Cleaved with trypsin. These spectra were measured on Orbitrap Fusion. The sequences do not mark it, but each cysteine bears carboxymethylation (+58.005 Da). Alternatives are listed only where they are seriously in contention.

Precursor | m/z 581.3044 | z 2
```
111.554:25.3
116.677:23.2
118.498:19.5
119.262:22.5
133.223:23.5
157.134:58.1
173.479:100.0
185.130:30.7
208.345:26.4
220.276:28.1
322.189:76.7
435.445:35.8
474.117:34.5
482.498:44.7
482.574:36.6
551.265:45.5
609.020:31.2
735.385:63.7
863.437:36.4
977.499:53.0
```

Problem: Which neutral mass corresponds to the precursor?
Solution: With 1.00728 as the proton mass, (m/z − 1.00728) × 2 = 1160.594 Da.

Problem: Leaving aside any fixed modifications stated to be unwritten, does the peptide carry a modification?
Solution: No reportable modification.

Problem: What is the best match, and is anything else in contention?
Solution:
1. ALNQALNDFR, 99%

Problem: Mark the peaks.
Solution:
- y2, 322.189
- y6, 735.385
- a2, 157.134
- y8, 977.499
- y4, 551.265
- y7, 863.437
- b2, 185.130

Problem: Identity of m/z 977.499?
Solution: The ion y8 gives the peak at m/z 977.499; it corresponds to the last 8 residues (NQALNDFR), charge 1+.